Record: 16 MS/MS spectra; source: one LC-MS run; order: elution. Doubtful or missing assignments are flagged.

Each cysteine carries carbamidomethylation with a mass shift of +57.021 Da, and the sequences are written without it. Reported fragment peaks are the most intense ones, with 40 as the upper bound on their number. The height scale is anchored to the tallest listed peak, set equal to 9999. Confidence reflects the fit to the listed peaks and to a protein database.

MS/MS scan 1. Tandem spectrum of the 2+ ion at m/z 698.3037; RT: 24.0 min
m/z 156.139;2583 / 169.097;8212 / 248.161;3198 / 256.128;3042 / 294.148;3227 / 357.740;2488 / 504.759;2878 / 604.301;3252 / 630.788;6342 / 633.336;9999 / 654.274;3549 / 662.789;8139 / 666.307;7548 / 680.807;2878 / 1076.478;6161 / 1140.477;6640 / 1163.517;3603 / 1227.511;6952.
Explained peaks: 248.161 [y2+ +TK] | 604.301 [y5+ +NQN] | 1140.477 [y10+] | 1227.511 [y11+ +S] | 662.789 [y12++ +P] | 169.097 [b2+ +AP] | 256.128 [b3+ +S] | 1076.478 [y10-CH4SO+] | 1163.517 [y11-CH4SO+] | 630.788 [y12-CH4SO++] | 654.274 [y12-NH3++] | 666.307 [p-CH4SO++]
Hits: {"APSSGNM(ox)MNQNTK": "45%", "APSSGNMM(ox)NQNTK": "40%"}
Source protein: Outer membrane protein c (oprC, O66812)
Protein positions: 509-521
Neutral mass: 1394.593 Da

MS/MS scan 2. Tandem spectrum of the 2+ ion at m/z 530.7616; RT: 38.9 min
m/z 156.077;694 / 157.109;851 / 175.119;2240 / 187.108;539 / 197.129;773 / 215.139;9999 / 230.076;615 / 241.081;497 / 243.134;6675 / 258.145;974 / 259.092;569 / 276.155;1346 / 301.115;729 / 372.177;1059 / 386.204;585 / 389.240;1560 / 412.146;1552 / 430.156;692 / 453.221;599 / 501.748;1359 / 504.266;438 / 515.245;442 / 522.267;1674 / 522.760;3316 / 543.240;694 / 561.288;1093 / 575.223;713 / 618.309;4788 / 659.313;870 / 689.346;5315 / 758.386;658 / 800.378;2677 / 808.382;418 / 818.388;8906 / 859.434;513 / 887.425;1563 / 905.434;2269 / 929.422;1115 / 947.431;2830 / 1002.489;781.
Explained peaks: 276.155 [y2+ +EK] | 389.240 [y3+ +I] | 504.266 [y4+ +D] | 561.288 [y5+ +G] | 618.309 [y6+ +G] | 689.346 [y7+ +A] | 818.388 [y8+ +E] | 947.431 [y9+ +E] | 243.134 [b2+ +LE] | 372.177 [b3+ +E] | 258.145 [y2-H2O+] | 800.378 [y8-H2O+] | 929.422 [y9-H2O+] | 215.139 [a2+] | 230.076 [internal GGD] | 241.081 [internal EE-H2O] | 259.092 [internal EE] | 301.115 [internal AGGD]
Hits: {"LEEAGGDIEK": "99%"}
Error: +0.2 ppm
Source protein: Elongation factor Ts (tsf, O66930)
Protein positions: 28-37
Neutral mass: 1059.509 Da

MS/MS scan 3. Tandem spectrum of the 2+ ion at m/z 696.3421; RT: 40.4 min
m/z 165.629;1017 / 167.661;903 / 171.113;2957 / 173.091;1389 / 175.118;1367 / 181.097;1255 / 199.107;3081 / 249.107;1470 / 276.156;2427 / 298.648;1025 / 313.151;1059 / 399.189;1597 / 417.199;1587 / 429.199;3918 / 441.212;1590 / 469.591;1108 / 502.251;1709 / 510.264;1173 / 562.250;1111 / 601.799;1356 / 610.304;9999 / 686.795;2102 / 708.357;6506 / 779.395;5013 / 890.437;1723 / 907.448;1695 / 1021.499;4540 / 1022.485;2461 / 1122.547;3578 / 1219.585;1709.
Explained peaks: 276.156 [y2+ +EK] | 510.264 [y4+ +YA] | 708.357 [y6+ +PT] | 779.395 [y7+ +A] | 907.448 [y8+ +Q] | 1021.499 [y9+ +N] | 1122.547 [y10+ +T] | 1219.585 [y11+ +P] | 610.304 [y11++] | 173.091 [b2+ +AT] | 890.437 [y8-NH3+] | 502.251 [y9-H2O++] | 171.113 [internal TP-CO] | 181.097 [internal TP-H2O] | 199.107 [internal TP] | 313.151 [internal PTN] | 441.212 [internal PTNQ] | 562.250 [internal PTYAE]
Hits: {"ATPTNQAPTYAEK": "99%"}
Error: -2.3 ppm
Source protein: GTPase Obg (obg, O67849)
Protein positions: 132-144
Neutral mass: 1390.670 Da

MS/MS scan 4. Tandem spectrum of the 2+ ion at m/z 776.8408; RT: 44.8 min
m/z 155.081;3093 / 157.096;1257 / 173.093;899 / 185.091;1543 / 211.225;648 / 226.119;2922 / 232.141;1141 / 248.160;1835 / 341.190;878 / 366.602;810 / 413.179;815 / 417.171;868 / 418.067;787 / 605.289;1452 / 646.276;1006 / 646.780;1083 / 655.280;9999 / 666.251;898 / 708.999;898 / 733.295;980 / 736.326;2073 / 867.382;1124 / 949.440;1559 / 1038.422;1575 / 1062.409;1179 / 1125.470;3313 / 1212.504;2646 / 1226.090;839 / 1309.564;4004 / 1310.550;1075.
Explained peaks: 248.160 [y2+ +TK] | 605.289 [y5+ +NQN(deam)] | 736.326 [y6+ +M] | 867.382 [y7+ +M] | 1038.422 [y9+ +GN] | 1125.470 [y10+ +S] | 1212.504 [y11+ +S] | 1309.564 [y12+ +P] | 655.280 [y12++] | 173.093 [b2+ +AT] | 646.276 [y12-H2O++] | 155.081 [b2-H2O+] | 226.119 [b3-H2O+] | 157.096 [internal PS-CO] | 185.091 [internal PS] | 646.780 [y12-H2O++ isotope]
Hits: {"ATAPSSGNMMNQN(deam)TK": "75%", "ATAPSSGNMMN(deam)QNTK": "15%"}
Source protein: Outer membrane protein c (oprC, O66812)
Protein positions: 507-521
Neutral mass: 1551.667 Da

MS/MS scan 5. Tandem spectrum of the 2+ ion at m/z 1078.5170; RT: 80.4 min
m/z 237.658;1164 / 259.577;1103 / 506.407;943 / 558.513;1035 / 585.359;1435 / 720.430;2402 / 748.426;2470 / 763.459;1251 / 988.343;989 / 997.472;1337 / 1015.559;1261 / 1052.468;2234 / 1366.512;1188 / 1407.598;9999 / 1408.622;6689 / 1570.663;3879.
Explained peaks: 1052.468 [y9+] | 1407.598 [y13+] | 1570.663 [y14+ +Y] | 585.359 [b5+] | 748.426 [b6+ +Y] | 720.430 [a6+]
Hits: {"KITEIYPSGNPSAYSQDER with an M+1 precursor": "60%"}
Neutral mass: 2155.019 Da (M+1 peak)

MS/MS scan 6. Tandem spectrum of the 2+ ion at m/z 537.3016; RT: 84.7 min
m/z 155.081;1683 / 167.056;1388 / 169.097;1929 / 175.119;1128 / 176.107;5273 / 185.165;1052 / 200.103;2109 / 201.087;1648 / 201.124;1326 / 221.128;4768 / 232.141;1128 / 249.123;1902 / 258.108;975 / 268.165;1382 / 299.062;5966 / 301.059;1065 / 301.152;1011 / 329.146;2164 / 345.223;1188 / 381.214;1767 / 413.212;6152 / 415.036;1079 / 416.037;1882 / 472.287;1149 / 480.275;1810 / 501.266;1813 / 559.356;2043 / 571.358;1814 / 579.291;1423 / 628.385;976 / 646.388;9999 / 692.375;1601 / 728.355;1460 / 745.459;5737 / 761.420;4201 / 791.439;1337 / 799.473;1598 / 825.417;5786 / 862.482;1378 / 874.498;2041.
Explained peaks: 175.119 [y1+ +R] | 232.141 [y2+ +G] | 345.223 [y3+ +L] | 559.356 [y5+ +TL] | 646.388 [y6+ +S] | 745.459 [y7+ +V] | 874.498 [y8+ +E] | 200.103 [b3+ +AGA] | 329.146 [b4+ +E] | 301.152 [a4+] | 258.108 [internal GAE]
Hits: {"AGAEVSTLLGR": "99%"}
Error: +0.9 ppm
Source protein: ATP synthase subunit beta (atpD, O67828)
Protein positions: 265-275
Neutral mass: 1072.589 Da

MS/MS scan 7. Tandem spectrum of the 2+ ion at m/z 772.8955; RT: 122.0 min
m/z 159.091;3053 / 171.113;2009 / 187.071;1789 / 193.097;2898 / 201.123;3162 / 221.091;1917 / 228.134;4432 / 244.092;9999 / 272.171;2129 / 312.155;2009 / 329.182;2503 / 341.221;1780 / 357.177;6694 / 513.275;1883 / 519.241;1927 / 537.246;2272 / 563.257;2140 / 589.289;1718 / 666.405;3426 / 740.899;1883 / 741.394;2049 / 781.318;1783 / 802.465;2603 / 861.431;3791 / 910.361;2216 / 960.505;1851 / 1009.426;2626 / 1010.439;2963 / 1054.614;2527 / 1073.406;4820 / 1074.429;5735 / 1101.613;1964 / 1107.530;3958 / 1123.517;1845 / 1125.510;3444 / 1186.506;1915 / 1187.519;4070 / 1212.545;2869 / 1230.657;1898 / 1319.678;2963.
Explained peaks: 802.465 [y7+] | 1101.613 [y10+ +AEV] | 1230.657 [y11+ +E] | 187.071 [b2+ +N(deam)A]
Hits: {"N(deam)AQEAEVALQTLEK": "50%", "DLQDLVTGEEAVQK": "5%"}
Neutral mass: 1543.776 Da

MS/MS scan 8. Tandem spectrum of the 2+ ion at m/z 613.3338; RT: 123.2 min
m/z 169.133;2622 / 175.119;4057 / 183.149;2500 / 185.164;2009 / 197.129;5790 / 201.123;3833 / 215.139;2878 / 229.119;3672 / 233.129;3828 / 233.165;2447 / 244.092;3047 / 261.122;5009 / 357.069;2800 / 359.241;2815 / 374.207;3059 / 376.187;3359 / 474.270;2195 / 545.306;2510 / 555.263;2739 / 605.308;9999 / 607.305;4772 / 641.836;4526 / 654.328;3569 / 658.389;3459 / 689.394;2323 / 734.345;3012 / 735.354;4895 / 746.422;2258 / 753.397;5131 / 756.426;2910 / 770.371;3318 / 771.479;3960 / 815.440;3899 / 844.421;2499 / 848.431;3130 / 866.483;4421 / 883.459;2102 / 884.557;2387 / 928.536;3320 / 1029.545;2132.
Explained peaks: 555.263 [y4+] | 654.328 [y5+ +V] | 753.397 [y6+ +V] | 866.483 [y7+ +I] | 1029.545 [y8+ +Y] | 197.129 [b2+ +VP] | 689.394 [y6-CH4SO+] | 169.133 [a2+]
Hits: {"VPYIVVFM(ox)NK": "99%"}
Error: -3.8 ppm
Source protein: Elongation factor Tu (tufA, O66429)
Protein positions: 132-141
Neutral mass: 1224.653 Da

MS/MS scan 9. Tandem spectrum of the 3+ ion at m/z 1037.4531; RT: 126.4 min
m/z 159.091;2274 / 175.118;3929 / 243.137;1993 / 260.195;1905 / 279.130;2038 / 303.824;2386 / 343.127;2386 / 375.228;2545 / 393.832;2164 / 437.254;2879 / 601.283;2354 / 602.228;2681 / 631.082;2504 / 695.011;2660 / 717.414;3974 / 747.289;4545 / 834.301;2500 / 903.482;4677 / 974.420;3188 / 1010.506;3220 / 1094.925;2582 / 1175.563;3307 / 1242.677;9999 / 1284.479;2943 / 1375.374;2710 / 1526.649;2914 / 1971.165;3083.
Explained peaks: 260.195 [y2+ +LK] | 375.228 [y3+ +D] | 717.414 [y6+ +TQI] | 903.482 [y7+ +W] | 1242.677 [y10+ +PEL] | 747.289 [b6+] | 974.420 [b8+ +IN] | 1094.925 [b18-H2O++] | 243.137 [internal EL] | 159.091 [immonium W]
Hits: {"ASQHYCINCCENENSPELWTQIDLK with an M+1 precursor": "85%"}
Source protein: Cyclic di-GMP-binding protein (aq_1400, O67400)
Protein positions: 104-128
Neutral mass: 3109.337 Da (M+1 peak)

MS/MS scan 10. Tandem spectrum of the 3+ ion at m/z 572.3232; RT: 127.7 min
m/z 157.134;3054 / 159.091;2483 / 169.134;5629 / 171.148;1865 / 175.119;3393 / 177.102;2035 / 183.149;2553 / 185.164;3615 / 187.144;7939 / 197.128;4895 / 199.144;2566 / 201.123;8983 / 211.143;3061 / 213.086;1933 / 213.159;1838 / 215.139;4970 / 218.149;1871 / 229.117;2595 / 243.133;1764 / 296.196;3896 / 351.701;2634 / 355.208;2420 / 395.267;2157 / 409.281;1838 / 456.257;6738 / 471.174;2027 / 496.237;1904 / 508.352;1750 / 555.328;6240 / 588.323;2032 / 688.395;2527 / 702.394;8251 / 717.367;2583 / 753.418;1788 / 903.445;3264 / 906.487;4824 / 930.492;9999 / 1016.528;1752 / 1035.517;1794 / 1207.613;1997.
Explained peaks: 218.149 [y2+ +AK] | 355.208 [y3+ +H] | 456.257 [y4+ +T] | 555.328 [y5+ +V] | 702.394 [y6+ +F] | 351.701 [y6++] | 906.487 [y8+ +GF] | 1035.517 [y9+ +E] | 1207.613 [y11+ +AT] | 211.143 [b2+ +LP] | 409.281 [b4+ +VV] | 508.352 [b5+ +V] | 201.123 [y2-NH3+] | 183.149 [a2+] | 296.196 [internal PVV] | 395.267 [internal PVVV]
Hits: {"LPVVVATEGFFVTHAK": "99%"}
Error: +1.4 ppm
Source protein: Ferredoxin oxidoreductase alpha subunit (forA2, O67229)
Protein positions: 176-191
Neutral mass: 1713.948 Da

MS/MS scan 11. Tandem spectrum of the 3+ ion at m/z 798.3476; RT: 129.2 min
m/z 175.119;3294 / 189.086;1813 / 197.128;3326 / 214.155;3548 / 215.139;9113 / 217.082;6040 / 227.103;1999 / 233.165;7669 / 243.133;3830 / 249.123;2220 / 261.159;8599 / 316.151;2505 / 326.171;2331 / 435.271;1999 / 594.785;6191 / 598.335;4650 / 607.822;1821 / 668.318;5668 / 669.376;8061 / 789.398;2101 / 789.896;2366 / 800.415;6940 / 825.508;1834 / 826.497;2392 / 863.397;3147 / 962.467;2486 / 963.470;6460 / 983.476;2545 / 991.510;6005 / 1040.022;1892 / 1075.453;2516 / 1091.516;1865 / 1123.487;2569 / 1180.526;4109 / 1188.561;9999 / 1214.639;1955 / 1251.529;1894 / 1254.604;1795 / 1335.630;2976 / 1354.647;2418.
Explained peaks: 175.119 [y1+ +R] | 435.271 [y3+ +FI] | 598.335 [y4+ +Y] | 669.376 [y5+ +A] | 800.415 [y6+ +M] | 963.470 [y7+ +Y] | 1180.526 [y9+ +GC] | 1075.453 [y17++] | 243.133 [b2+ +EL] | 1251.529 [b11-H2O+] | 215.139 [a2+]
Hits: {"ELVEEHPM(ox)CAGCYMAYFIR with an M+1 precursor": "99%"}
Source protein: Ferredoxin oxidoreductase beta subunit (forB2, O67230)
Protein positions: 43-61
Neutral mass: 2392.021 Da (M+1 peak)

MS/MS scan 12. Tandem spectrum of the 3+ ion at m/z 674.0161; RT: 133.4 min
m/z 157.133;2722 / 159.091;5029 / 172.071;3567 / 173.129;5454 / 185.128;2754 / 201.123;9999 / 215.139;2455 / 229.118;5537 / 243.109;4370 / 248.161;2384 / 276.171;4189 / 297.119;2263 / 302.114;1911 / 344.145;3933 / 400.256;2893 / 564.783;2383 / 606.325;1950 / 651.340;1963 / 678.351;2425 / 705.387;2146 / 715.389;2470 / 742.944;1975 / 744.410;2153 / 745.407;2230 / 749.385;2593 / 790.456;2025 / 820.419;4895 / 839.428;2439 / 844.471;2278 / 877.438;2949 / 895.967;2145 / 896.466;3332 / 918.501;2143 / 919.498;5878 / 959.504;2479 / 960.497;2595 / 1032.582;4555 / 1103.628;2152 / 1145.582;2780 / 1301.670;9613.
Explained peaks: 678.351 [y6+] | 749.385 [y7+ +A] | 820.419 [y8+ +A] | 877.438 [y9+ +G] | 839.428 [b9+] | 715.389 [y15-H2O++]
Hits: {"AGTENVPGIVGFGAAAELAM(ox)K with an M+1 precursor": "70%"}
Neutral mass: 2019.026 Da (M+1 peak)

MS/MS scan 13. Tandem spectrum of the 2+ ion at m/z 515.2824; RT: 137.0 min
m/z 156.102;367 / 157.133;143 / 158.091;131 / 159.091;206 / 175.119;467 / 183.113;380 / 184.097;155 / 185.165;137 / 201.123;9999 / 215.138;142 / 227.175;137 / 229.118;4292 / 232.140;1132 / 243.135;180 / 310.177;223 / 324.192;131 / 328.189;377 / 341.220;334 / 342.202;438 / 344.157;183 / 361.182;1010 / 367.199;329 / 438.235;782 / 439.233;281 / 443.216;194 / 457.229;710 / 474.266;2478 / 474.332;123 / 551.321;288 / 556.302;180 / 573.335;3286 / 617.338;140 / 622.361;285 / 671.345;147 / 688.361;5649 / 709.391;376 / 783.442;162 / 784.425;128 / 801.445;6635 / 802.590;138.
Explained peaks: 175.119 [y1+ +R] | 232.140 [y2+ +G] | 361.182 [y3+ +E] | 474.266 [y4+ +L] | 573.335 [y5+ +V] | 688.361 [y6+ +D] | 801.445 [y7+ +L] | 229.118 [b2+ +DI] | 342.202 [b3+ +L] | 457.229 [b4+ +D] | 556.302 [b5+ +V] | 158.091 [y1-NH3+] | 344.157 [y3-NH3+] | 783.442 [y7-H2O+] | 784.425 [y7-NH3+] | 324.192 [b3-H2O+] | 201.123 [a2+] | 215.138 [internal LE-CO] | 227.175 [internal IL] | 243.135 [internal LE] | 328.189 [internal LDV]
Hits: {"DILDVLEGR": "99%"}
Error: +0.0 ppm
Source protein: Septum site-determining protein MinD (minD2, O67033)
Protein positions: 59-67
Neutral mass: 1028.550 Da

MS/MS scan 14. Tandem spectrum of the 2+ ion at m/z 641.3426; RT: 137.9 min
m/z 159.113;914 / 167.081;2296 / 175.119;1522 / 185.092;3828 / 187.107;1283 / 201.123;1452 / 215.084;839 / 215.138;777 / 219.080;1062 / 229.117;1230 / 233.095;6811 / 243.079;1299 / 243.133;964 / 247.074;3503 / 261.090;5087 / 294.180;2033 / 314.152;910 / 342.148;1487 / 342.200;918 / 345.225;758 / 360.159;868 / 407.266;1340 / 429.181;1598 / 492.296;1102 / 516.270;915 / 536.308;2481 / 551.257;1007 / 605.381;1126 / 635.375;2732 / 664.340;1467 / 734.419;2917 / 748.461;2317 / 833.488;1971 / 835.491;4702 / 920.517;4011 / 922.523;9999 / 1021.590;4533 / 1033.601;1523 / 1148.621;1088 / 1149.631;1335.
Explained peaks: 175.119 [y1+ +R] | 345.225 [y3+ +GI] | 492.296 [y4+ +F] | 605.381 [y5+ +L] | 734.419 [y6+ +E] | 833.488 [y7+ +V] | 920.517 [y8+ +S] | 1033.601 [y9+ +L] | 1148.621 [y10+ +D] | 247.074 [b2+ +MD] | 360.159 [b3+ +L] | 342.148 [b3-H2O+] | 429.181 [b4-H2O+] | 219.080 [a2+] | 342.200 [internal VEL] | 1149.631 [y10+ isotope]
Hits: {"MDLSVELFGIR with an M+2 precursor": "99%"}
Source protein: Putative dihydroorotate dehydrogenase A (fumarate) (pyrD, O66461)
Protein positions: 1-11
Neutral mass: 1280.671 Da (M+2 peak)

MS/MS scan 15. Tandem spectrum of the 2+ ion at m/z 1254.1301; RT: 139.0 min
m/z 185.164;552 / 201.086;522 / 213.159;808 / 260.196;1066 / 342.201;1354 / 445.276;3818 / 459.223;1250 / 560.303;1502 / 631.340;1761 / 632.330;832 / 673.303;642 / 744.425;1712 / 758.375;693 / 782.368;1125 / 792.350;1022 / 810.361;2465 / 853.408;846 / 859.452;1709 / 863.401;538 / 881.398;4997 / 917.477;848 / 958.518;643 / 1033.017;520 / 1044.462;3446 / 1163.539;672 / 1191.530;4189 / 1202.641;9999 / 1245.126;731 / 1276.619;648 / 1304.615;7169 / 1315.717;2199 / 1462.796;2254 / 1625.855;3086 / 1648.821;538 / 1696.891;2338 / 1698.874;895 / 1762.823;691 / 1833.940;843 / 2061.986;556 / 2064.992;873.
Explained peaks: 260.196 [y2+ +LK] | 445.276 [y4+ +GQ] | 560.303 [y5+ +D] | 631.340 [y6+ +A] | 744.425 [y7+ +I] | 859.452 [y8+ +D] | 958.518 [y9+ +V] | 1202.641 [y11+ +PF] | 1315.717 [y12+ +I] | 1462.796 [y13+ +F] | 1625.855 [y14+ +Y] | 1696.891 [y15+ +A] | 1833.940 [y16+ +H] | 917.477 [y16++] | 201.086 [b2+ +AE] | 673.303 [b6+] | 810.361 [b7+ +H] | 881.398 [b8+ +A] | 1044.462 [b9+ +Y] | 1191.530 [b10+ +F] | 1304.615 [b11+ +I] | 1762.823 [b15+] | 2061.986 [b18+ +IAD] | 792.350 [b7-H2O+] | 782.368 [a7+] | 853.408 [a8+] | 1163.539 [a10+] | 1276.619 [a11+] | 459.223 [internal PFVD]
Hits: {"AELEETHAYFIPFVDIADGQLK with an M+1 precursor": "99%"}
Source protein: Ribosome hibernation promoting factor (hpf, O67537)
Protein positions: 177-198
Neutral mass: 2506.246 Da (M+1 peak)

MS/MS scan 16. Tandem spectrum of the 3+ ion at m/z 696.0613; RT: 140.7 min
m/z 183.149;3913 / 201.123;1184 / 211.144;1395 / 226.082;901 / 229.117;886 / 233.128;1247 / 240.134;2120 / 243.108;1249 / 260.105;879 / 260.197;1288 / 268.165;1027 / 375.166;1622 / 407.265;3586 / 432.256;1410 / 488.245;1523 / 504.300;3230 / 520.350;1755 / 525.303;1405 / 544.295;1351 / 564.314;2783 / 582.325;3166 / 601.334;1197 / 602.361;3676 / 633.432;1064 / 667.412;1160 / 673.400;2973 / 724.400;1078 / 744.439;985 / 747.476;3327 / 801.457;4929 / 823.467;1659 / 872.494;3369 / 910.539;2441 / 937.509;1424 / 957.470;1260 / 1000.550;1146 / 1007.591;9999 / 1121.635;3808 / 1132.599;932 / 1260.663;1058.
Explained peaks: 260.197 [y2+ +IK] | 407.265 [y3+ +F] | 520.350 [y4+ +I] | 633.432 [y5+ +L] | 747.476 [y6+ +N] | 910.539 [y7+ +Y] | 1007.591 [y8+ +P] | 504.300 [y8++] | 1121.635 [y9+ +N] | 240.134 [b3+ +AAP] | 724.400 [b9+] | 268.165 [internal PIG] | 375.166 [internal NPY] | 525.303 [internal PIGSGL] | 601.334 [internal PYNLI]
Hits: {"AAPIGSGLGLQNPYNLIFIK": "99%"}
Error: -0.1 ppm
Source protein: Thiazole synthase (thiG, O67926)
Protein positions: 164-183
Neutral mass: 2085.162 Da

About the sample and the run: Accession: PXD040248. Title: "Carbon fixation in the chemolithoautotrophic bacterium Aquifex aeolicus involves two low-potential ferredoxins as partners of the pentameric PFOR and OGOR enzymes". The sample analysed here came from Aquifex aeolicus. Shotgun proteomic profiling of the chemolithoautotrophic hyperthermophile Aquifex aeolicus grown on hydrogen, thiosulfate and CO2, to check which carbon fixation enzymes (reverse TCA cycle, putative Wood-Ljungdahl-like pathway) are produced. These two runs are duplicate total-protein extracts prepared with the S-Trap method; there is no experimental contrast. Recorded for this sample: strain: VF5; material: cells; medium: SME mineral medium with thiosulfate under H2/CO2; time: late exponential phase; extract: total protein extract (5% SDS), S-Trap digestion. enzyme=trypsin. Acquisition details: instrument Q Exactive, fragmentation HCD.